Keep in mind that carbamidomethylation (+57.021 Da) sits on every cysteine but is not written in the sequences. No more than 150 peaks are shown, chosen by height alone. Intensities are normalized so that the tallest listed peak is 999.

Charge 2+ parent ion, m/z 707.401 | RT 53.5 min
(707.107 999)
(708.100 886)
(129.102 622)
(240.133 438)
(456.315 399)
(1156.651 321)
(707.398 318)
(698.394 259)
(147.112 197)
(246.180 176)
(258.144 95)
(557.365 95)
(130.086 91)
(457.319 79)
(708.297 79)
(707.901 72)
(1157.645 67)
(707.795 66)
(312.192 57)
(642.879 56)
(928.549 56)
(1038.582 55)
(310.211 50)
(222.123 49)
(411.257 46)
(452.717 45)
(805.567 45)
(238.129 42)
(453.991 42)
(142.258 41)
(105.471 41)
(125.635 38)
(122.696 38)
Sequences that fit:
1) EKTQEQLTPLVK	99%
Modifications: none | Molecular formula: C62H108N16O21 | Monoisotopic mass: 1412.7875 Da | Bond coverage: 6 of 11 | Peptide ends: one end was not made by the enzyme
Peak annotations: [(147.11, "y1+"), (246.18, "y2+"), (456.32, "y4+"), (557.37, "y5+"), (1156.65, "y10+"), (642.88, "y11++"), (258.14, "b2+"), (129.10, "y1-H2O+"), (130.09, "y1-NH3+"), (1038.58, "y9-NH3+"), (240.13, "b2-H2O+"), (698.39, "prec-H2O++"), (707.40, "prec++"), (310.21, "int. PLV"), (312.19, "int. LTP"), (411.26, "int. TPLV"), (457.32, "y4+ iso1"), (707.90, "prec++ iso1"), (1157.65, "y10+ iso1")]

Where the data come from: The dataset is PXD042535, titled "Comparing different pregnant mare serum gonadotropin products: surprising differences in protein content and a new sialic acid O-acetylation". Organism: Equus caballus. Sample conditions: material: pregnant mare serum gonadotropin product; product: company D. The proteins underwent trypsin digestion. Mass spectrometer: Q Exactive.